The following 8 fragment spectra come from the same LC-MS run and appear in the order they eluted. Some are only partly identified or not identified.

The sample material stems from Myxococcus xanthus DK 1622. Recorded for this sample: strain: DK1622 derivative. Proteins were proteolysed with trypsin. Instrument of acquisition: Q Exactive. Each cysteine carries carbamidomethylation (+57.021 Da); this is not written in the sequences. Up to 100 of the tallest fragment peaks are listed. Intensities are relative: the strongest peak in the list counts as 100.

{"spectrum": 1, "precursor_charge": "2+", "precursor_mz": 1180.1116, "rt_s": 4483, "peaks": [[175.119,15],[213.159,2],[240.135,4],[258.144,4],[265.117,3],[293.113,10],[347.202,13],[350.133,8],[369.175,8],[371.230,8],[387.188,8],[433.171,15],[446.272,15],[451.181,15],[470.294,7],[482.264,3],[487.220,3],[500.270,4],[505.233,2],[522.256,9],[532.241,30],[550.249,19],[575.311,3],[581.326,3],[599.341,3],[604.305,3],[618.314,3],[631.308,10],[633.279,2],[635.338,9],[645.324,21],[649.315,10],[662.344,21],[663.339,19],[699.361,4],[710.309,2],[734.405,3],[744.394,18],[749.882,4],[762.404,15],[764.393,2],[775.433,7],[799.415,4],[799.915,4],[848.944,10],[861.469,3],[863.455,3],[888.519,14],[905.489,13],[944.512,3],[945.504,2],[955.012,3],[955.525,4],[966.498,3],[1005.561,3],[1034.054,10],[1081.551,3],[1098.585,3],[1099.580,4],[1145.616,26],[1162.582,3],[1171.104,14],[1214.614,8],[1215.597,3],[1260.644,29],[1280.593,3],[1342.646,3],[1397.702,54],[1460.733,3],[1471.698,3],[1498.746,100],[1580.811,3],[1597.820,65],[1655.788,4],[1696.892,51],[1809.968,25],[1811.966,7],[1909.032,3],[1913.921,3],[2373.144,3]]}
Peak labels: y_1 +R = 175.119 | y_3 +AT = 347.202 | y_4 +V = 446.272 | y_5 +E = 575.311 | y_6 +S = 662.344 | y_7 +I = 775.433 | y_8 +L = 888.519 | y_10 +QE = 1145.616 | y_11 +D = 1260.644 | y_12 +H = 1397.702 | y_12++ = 699.361 | y_13 +T = 1498.746 | y_13++ = 749.882 | y_14 +V = 1597.820 | y_14++ = 799.415 | y_15 +V = 1696.892 | y_15++ = 848.944 | y_16 +I = 1809.968 | y_16++ = 905.489 | y_17 +V = 1909.032 | y_17++ = 955.012 | y_18++ +T = 1005.561 | y_19++ +G = 1034.054 | y_20++ +E = 1098.585 | b_2 +YE = 293.113 | b_3 +G = 350.133 | b_4 +T = 451.181 | b_5 +V = 550.249 | b_6 +I = 663.339 | b_7 +V = 762.404 | b_8 +V = 861.469 | b_10 +TH = 1099.580 | b_11 +D = 1214.614 | b_12 +Q = 1342.646 | b_13 +E = 1471.698 | b_17 = 1913.921 | y_14-NH3 = 1580.811 | b_4-H2O = 433.171 | b_5-H2O = 532.241 | b_6-H2O = 645.324 | b_7-H2O = 744.394 | b_9-H2O = 944.512 | b_10-H2O = 1081.551 | a_2 = 265.117 | a_5 = 522.256 | a_6 = 635.338 | a_7 = 734.405 | prec-H2O++ = 1171.104 | internal VI = 213.159 | internal GTV-H2O = 240.135 | internal GTV = 258.144 | internal GTVI = 371.230 | internal EGTV = 387.188 | y_14++ M+1 = 799.915
Putative peptide: YEGTVIVVTHDQELISEVATR
How sure: 0.99
Mass error: +0.8 ppm

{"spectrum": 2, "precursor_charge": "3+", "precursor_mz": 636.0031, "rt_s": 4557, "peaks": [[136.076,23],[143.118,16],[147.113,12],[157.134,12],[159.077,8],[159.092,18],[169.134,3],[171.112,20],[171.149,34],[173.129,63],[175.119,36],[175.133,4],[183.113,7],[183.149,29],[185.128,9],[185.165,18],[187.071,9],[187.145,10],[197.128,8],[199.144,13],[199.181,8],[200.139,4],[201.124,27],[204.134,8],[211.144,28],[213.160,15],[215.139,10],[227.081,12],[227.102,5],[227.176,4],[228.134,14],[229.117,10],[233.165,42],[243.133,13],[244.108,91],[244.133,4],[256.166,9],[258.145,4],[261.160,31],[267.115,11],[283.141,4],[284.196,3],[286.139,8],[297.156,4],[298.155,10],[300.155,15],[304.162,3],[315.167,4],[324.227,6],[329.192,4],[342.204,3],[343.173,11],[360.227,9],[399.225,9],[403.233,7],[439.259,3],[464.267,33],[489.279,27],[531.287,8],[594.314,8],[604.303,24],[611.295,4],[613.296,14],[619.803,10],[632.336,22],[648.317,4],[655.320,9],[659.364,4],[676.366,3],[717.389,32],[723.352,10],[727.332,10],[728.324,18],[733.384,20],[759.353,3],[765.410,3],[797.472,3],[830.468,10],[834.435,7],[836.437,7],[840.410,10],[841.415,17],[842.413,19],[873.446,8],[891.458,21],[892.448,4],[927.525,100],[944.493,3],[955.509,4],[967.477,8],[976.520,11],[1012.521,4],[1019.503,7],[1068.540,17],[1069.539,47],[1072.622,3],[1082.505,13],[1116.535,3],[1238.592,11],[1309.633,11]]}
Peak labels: y_1 +R = 175.119 | y_3 +GP = 329.192 | y_6 +GHA = 594.314 | y_7 +E = 723.352 | y_8 +L = 836.437 | y_9 +M = 967.477 | y_10 +D = 1082.505 | y_12 +GV = 1238.592 | y_12++ = 619.803 | y_13 +A = 1309.633 | y_13++ = 655.320 | b_2 +VV = 199.144 | b_3 +G = 256.166 | a_2 = 171.149
Putative peptide: VVGLEVAGVDMLEGHAGPR
How sure: 0.90
Mass error: +5.1 ppm

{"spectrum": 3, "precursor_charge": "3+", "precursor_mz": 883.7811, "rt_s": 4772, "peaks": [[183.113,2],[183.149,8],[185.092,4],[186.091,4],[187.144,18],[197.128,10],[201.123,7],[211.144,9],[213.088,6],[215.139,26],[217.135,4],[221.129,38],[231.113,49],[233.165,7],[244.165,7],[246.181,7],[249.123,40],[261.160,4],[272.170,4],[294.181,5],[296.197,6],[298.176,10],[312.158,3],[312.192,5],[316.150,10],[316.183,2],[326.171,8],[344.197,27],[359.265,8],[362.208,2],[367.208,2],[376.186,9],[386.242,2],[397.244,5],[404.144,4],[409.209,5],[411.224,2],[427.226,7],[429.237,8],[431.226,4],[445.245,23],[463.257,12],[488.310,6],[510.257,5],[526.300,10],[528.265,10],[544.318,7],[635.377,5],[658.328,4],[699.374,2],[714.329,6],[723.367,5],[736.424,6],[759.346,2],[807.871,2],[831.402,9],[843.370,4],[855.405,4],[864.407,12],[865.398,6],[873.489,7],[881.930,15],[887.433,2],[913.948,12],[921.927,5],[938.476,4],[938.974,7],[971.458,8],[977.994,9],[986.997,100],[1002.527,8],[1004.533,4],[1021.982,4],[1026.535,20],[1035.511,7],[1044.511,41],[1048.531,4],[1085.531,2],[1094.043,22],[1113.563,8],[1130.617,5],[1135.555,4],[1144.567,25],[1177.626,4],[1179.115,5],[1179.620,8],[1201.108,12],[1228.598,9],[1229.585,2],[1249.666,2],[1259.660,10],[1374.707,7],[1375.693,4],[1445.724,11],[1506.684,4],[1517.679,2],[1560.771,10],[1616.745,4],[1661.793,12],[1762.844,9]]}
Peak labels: y_2 +VK = 246.181 | y_3 +L = 359.265 | y_4 +E = 488.310 | y_5 +F = 635.377 | y_6 +T = 736.424 | y_7 +H = 873.489 | y_8 +E = 1002.527 | y_9 +K = 1130.617 | y_10 +E = 1259.660 | y_11 +D = 1374.707 | y_12 +A = 1445.724 | y_12++ = 723.367 | y_13 +D = 1560.771 | y_14 +T = 1661.793 | y_14++ = 831.402 | y_15 +T = 1762.844 | y_15++ = 881.930 | y_16++ +L = 938.476 | y_17++ +P = 986.997 | y_18++ +D = 1044.511 | y_19++ +V = 1094.043 | y_20++ +T = 1144.567 | y_21++ +L = 1201.108 | b_2 +FT = 249.123 | b_3 +L = 362.208 | b_4 +T = 463.257 | y_17-H2O++ = 977.994 | y_18-H2O++ = 1035.511 | y_19-NH3++ = 1085.531 | y_20-H2O++ = 1135.555 | b_2-H2O = 231.113 | b_3-H2O = 344.197 | b_4-H2O = 445.245 | b_5-H2O = 544.318 | a_2 = 221.129 | internal TV-H2O = 183.113 | internal PL-CO = 183.149 | internal DP-CO = 185.092 | internal TL-CO = 187.144 | internal TL-H2O = 197.128 | internal TV = 201.123 | internal PL = 211.144 | internal DP = 213.088 | internal TL = 215.139 | internal PLT-H2O = 294.181 | internal VDP = 312.158 | internal PLT = 312.192 | internal TVD = 316.150 | internal DPL = 326.171 | internal LTVD = 429.237 | internal PLTTD = 528.265 | y_16++ M+1 = 938.974
Putative peptide: FTLTVDPLTTDADEKEHTFELVK
How sure: 0.65
Close rivals: FTITVDPLTTDADEKEHTFELVK (prob. 0.30)

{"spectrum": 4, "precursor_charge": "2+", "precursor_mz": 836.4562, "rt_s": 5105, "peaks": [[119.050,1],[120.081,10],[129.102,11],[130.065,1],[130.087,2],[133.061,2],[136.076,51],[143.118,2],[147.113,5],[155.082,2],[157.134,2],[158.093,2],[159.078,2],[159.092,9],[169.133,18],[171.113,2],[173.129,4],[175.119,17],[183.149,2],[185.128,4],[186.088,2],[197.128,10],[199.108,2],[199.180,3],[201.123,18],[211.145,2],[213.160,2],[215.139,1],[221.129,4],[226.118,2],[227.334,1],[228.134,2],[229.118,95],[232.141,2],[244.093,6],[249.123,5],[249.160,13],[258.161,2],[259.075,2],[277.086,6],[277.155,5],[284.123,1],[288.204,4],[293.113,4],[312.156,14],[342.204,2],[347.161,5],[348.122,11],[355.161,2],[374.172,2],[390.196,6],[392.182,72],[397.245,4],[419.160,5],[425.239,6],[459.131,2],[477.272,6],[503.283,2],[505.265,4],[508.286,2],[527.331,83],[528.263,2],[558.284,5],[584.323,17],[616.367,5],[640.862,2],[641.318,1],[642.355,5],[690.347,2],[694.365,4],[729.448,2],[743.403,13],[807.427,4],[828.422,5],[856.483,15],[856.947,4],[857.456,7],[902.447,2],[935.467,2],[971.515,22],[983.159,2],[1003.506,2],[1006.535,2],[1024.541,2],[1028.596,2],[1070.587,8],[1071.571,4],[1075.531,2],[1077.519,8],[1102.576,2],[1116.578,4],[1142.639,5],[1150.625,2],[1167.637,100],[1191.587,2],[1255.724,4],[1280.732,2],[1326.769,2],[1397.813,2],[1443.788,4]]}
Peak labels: y_1 +R = 175.119 | y_2 +L = 288.204 | y_5 +PAA = 527.331 | y_6 +D = 642.355 | y_7 +T = 743.403 | y_8 +I = 856.483 | y_9 +D = 971.515 | y_10 +V = 1070.587 | y_11 +P = 1167.637 | y_11++ = 584.323 | y_12 +L = 1280.732 | y_12++ = 640.862 | y_13 +Y = 1443.788 | b_2 +VE = 229.118 | b_3 +Y = 392.182 | b_4 +L = 505.265 | y_1-NH3 = 158.093 | b_3-H2O = 374.172 | a_2 = 201.123 | a_4 = 477.272 | internal AL-CO = 157.134 | internal PV-CO = 169.133 | internal LP-CO = 183.149 | internal AL = 185.128 | internal PV = 197.128 | internal LP = 211.145 | internal IT = 215.139 | internal YL-CO = 249.160 | internal YL = 277.155 | internal DPA = 284.123 | internal EY = 293.113 | internal PVD = 312.156 | internal DPAA = 355.161 | internal LPVD = 425.239 | internal PVDITD = 641.318 | immonium Y = 136.076
Putative peptide: VEYLPVDITDPAALR
How sure: 0.90
Mass error: +5.9 ppm
Likely also present: M[Oxidation]EAALNDALILINEK (2+), giving y_1 = 147.113 | b_2 = 277.086 | b_3 = 348.122 | y_3 = 390.196 | b_4 = 419.160 | y_4 = 503.283 | y_5 = 616.367 | y_6 = 729.448 | y_9 = 1028.596 | y_10 = 1142.639 | y_11 = 1255.724 | y_12 = 1326.769

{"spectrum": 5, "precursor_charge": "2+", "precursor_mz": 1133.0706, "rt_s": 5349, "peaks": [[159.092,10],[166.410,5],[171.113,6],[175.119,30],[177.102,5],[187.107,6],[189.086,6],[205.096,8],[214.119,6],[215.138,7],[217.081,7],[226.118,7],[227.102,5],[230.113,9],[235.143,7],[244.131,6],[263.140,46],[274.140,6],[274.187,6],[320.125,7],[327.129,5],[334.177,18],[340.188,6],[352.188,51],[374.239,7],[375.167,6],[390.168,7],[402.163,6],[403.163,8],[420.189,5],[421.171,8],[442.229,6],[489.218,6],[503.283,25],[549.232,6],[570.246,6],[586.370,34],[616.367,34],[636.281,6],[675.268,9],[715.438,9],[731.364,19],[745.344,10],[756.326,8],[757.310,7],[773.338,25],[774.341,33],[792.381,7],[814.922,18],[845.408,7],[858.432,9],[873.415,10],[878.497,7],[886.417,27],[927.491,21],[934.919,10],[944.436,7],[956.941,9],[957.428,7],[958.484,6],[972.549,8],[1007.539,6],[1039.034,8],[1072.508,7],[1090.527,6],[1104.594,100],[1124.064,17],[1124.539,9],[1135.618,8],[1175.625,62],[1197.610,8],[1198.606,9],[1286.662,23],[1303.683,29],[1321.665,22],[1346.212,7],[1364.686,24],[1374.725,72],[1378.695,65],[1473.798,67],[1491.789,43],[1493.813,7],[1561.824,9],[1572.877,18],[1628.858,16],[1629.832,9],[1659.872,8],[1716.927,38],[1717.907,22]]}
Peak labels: y_3 +NIK = 374.239 | y_4 +E = 503.283 | y_5 +I = 616.367 | y_6 +V = 715.438 | y_7 +Y = 878.497 | y_8 +E = 1007.539 | y_9 +P = 1104.594 | y_10 +A = 1175.625 | y_11 +Q = 1303.683 | y_12 +A = 1374.725 | y_13 +V = 1473.798 | y_14 +V = 1572.877 | y_15 +S = 1659.872 | y_16 +G = 1716.927 | b_2 +GF = 205.096 | b_3 +D = 320.125 | b_4 +T = 421.171 | b_5 +Q = 549.232 | b_11 = 1090.527 | y_11-NH3 = 1286.662 | b_4-H2O = 403.163 | b_7-H2O = 675.268 | b_8-H2O = 774.341 | b_9-H2O = 873.415 | b_10-H2O = 944.436 | b_11-H2O = 1072.508 | a_2 = 177.102 | prec-H2O++ = 1124.064 | internal VA = 171.113 | internal SV = 187.107 | internal DT-CO = 189.086 | internal DT = 217.081 | internal GSV-H2O = 226.118 | internal PE = 227.102 | internal TQ = 230.113 | internal YV-CO = 235.143 | internal GSV = 244.131 | internal YV = 263.140 | internal PEY = 390.168 | internal DTQG = 402.163 | internal PEYVIE = 731.364
Putative peptide: GFDTQGSVVAQAPEYVIENIK
How sure: 0.99
Mass error: -2.6 ppm

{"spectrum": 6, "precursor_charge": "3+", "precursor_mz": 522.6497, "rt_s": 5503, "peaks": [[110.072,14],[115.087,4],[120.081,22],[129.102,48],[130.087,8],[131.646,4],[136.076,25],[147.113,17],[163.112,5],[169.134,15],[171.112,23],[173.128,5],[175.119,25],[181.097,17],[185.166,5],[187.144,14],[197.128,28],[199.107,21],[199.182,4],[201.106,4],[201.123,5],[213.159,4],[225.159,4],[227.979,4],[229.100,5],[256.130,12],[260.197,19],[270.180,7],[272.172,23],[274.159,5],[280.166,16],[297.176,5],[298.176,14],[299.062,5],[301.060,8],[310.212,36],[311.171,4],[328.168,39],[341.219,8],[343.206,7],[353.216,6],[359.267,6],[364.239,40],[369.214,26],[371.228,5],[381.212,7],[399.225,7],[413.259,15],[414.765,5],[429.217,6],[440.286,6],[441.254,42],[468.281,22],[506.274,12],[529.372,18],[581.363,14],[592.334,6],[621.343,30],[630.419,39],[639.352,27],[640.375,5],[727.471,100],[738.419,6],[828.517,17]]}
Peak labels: y_1 +K = 147.113 | y_2 +L = 260.197 | y_3 +V = 359.267 | y_5 +GL = 529.372 | y_6 +T = 630.419 | y_7 +P = 727.471 | y_7++ = 364.239 | y_8 +T = 828.517 | y_8++ = 414.765 | b_2 +MP = 229.100 | b_3 +V = 328.168 | b_4 +I = 441.254 | b_6 +PT = 639.352 | b_7 +V = 738.419 | y_1-H2O = 129.102 | y_1-NH3 = 130.087 | b_6-H2O = 621.343 | a_2 = 201.106 | a_4 = 413.259 | internal PV-CO = 169.134 | internal GL = 171.112 | internal TV-CO = 173.128 | internal PT-H2O = 181.097 | internal VI-CO = 185.166 | internal PV = 197.128 | internal PT = 199.107 | internal TV = 201.123 | internal VI = 213.159 | internal PTG = 256.130 | internal GLV = 270.180 | internal PTV-H2O = 280.166 | internal PTV = 298.176 | internal PVI = 310.212 | internal PTGL = 369.214 | internal TGLV = 371.228 | internal PTVT = 399.225 | internal PTGLV = 468.281 | internal PTGLVL = 581.363
Putative peptide: MPVIPTVTPTGLVLK
How sure: 0.99
Mass error: +0.7 ppm

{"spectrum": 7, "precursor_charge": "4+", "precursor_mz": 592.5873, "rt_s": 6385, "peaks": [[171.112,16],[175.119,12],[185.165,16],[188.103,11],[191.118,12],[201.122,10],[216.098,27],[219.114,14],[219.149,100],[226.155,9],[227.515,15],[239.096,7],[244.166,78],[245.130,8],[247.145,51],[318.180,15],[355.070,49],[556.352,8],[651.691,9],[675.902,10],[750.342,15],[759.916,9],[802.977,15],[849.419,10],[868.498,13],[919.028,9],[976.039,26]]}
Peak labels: y_2 +PK = 244.166 | y_15++ = 802.977 | y_16++ +M = 868.498 | y_17++ +T = 919.028 | y_18++ +N = 976.039 | b_2 +VF = 247.145 | b_3 +A = 318.180 | y_2-H2O = 226.155 | a_2 = 219.149 | internal AV = 171.112 | internal NT-CO = 188.103 | internal FA-CO = 191.118 | internal NT = 216.098 | internal FA = 219.114
Putative peptide: VFAVNTMGVVHLLTAVRESVPK
How sure: 0.90
Mass error: +2.4 ppm

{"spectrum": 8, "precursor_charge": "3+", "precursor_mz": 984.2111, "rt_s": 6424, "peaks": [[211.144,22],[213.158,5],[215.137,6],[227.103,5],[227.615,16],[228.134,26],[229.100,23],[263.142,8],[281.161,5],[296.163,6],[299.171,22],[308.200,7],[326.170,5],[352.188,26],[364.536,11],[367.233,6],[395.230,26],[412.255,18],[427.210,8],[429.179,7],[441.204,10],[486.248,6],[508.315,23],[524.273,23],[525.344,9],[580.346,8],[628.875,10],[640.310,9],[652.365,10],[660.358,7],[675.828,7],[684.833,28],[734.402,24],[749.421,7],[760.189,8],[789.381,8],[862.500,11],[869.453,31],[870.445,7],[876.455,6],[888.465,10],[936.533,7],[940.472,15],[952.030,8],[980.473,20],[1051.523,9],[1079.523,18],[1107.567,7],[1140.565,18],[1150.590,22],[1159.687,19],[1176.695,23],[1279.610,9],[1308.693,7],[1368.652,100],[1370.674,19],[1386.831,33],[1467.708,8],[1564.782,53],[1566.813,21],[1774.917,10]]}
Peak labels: y_8 = 869.453 | y_11 +AEA = 1140.565 | y_13 +PM = 1368.652 | y_13++ = 684.833 | y_15 +PV = 1564.782 | y_17 +PL = 1774.917 | b_2 +QV = 228.134 | b_3 +A = 299.171 | b_4 +L = 412.255 | b_5 +L = 525.344 | b_11 = 1176.695 | b_13 +PL = 1386.831 | y_10-H2O = 1051.523 | y_13-H2O++ = 675.828 | b_3-H2O = 281.161 | b_4-NH3 = 395.230 | b_5-NH3 = 508.315 | b_7-NH3++ = 367.233 | internal PL = 211.144 | internal EP = 227.103 | internal PM = 229.100 | internal VEP = 326.170 | internal PMAE = 429.179 | internal PPTVE = 524.273
Putative peptide: QVALLKPPTVEPLPVPMAEAPFHVVAEA
How sure: 0.90
Mass error: +2.6 ppm